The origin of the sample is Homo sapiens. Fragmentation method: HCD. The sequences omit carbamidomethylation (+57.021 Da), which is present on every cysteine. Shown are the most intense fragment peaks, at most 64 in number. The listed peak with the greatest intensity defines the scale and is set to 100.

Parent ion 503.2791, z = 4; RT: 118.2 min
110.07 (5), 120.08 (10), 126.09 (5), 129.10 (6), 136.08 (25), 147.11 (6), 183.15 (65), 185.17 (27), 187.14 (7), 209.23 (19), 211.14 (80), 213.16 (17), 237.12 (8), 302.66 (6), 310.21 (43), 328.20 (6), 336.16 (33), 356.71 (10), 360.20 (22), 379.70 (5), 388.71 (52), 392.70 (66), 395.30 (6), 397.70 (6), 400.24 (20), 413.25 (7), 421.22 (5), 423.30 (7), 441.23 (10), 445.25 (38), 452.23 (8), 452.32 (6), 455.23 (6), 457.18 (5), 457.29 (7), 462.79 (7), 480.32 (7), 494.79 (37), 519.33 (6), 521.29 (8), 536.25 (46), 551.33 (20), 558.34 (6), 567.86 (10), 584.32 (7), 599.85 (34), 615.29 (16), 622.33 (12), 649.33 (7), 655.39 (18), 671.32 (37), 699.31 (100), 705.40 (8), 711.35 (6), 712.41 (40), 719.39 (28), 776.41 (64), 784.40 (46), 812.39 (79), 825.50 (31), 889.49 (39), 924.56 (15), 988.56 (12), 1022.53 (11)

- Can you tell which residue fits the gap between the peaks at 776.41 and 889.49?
  A gap of 113.08 fits leucine or isoleucine (L/I), residue mass 113.08.

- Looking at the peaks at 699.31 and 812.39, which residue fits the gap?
  The observed gap, 113.08, agrees with the residue mass of leucine or isoleucine (L/I), 113.08.

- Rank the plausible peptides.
  TYRDYLPLVLGPTAM(+15.99)RK
Confidence in the match: 0.99
Alternatives: none close

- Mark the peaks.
  147.11 -> y1+; 521.29 -> y4+; 622.33 -> y5+; 719.39 -> y6+; 360.20 -> y6++; 776.41 -> y7+; 388.71 -> y7++; 889.49 -> y8+; 445.25 -> y8++; 988.56 -> y9+; 494.79 -> y9++; 551.33 -> y10++; 599.85 -> y11++; 400.24 -> y11+++; 421.22 -> b3+; 536.25 -> b4+; 699.31 -> b5+; 812.39 -> b6+; 455.23 -> b7++; 1022.53 -> b8+; 129.10 -> y1-H2O+; 457.29 -> y4-CH4SO+; 558.34 -> y5-CH4SO+; 655.39 -> y6-CH4SO+; 328.20 -> y6-CH4SO++; 712.41 -> y7-CH4SO+; 356.71 -> y7-CH4SO++; 379.70 -> y7-H2O++; 825.50 -> y8-CH4SO+; 413.25 -> y8-CH4SO++; 924.56 -> y9-CH4SO+; 462.79 -> y9-CH4SO++; 519.33 -> y10-CH4SO++; 567.86 -> y11-CH4SO++; 397.70 -> b6-H2O++; 237.12 -> a2+; 671.32 -> a5+; 784.40 -> a6+; 183.15 -> int. LP-CO; 185.17 -> int. LV-CO; 211.14 -> int. LP; 213.16 -> int. LV; 310.21 -> int. PLV; 423.30 -> int. LPLV; 480.32 -> int. PLVLG; 136.08 -> imm. Y

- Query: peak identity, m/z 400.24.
  m/z 400.24 is labelled y11+++, which refers to the last 11 residues (PLVLGPTAMRK), charge 3+.

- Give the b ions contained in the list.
  b3, b4, b5, b6, b7 and b8.